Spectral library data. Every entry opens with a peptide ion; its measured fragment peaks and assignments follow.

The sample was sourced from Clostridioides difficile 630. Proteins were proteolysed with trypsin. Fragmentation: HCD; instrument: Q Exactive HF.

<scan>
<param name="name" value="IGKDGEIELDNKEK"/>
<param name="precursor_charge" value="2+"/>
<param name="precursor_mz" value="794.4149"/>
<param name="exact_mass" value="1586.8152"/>
<mz>109.844 117.969 122.472 129.102 130.086 147.113 151.249 186.124 200.088 211.477 215.761 226.119 240.134 243.138 258.145 276.156 283.140 299.203 301.151 305.979 323.133 404.250 414.235 471.258 487.213 492.945 518.293 582.288 586.454 600.298 633.321 636.332 700.357 709.362 712.355 713.381 721.356 728.864 729.357 737.872 746.403 785.405 786.397 842.425 875.442 955.505 988.537 1070.535 1117.571 1174.599 1271.666 1272.582 1289.613 1334.234</mz>
<int>34 33 31 999 79 159 34 517 38 153 34 88 56 36 180 180 42 46 81 40 40 66 293 140 77 36 307 62 41 297 194 237 50 234 42 234 70 50 140 459 266 157 62 175 355 57 319 86 64 434 248 64 427 45</int>
<label>"" "" "" "y1-H2O" "y1-NH3" "y1" "" "int. GK" "" "" "" "" "" "" "y2-H2O" "y2" "" "" "int. GKD" "" "" "y3" "b4" "b5" "int. DNKE" "" "y4" "b6-H2O" "" "b6" "y5" "" "y12-H2O++" "y12++" "b13-H2O++" "b7" "b13++" "y13-H2O++" "y13-NH3++" "y13++" "y6" "prec-H2O++" "" "b8" "y7" "b9" "y8" "b10" "y9" "y10" "" "" "y11" ""</label>
</scan>
Reliability: 0.99